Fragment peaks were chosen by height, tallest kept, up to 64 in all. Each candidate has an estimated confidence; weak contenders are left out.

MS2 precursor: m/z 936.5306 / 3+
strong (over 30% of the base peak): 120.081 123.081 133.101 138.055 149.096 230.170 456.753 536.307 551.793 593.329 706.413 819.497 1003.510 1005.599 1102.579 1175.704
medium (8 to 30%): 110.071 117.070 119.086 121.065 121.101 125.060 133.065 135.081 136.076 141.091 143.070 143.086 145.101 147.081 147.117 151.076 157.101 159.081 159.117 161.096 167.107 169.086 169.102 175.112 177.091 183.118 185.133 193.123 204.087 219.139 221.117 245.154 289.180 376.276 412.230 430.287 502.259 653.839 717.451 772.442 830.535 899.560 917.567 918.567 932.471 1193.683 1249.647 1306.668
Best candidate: (+229.16)-VTPGSTC(+57.02)AVFGLGGVGLSVIIGC(+57.02)K(+229.16)
Conf.: 0.99
Calculated mass: 2806.5491 Da | Precursor mass error: +7.4 ppm | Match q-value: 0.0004 | Protein's organism: Mus musculus | Stretches of unproven order: V1-T2, P3-T6, L12-V15, G16-L17
Marked peaks:
376.276 y1
536.307 y2
593.329 y3
706.413 y4
819.497 y5
918.567 y6
1005.599 y7
1175.704 y9
430.287 b2
772.442 b6
932.471 b7
1003.510 b8
1102.579 b9
1249.647 b10
1306.668 b11
120.081 immonium F
230.170 cleaved tag

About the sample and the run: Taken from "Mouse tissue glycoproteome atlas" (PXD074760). Sampled organism(s): Mus musculus. Conditions of this sample: strain: C57BL/6N; material: small intestine; extract: glycopeptide enriched (ZIC-HILIC); sex: 5 male and 5 female mice plus pooled reference in one TMT set. Proteins were digested with trypsin. Instrument: Orbitrap Exploris 240; fragmentation: HCD.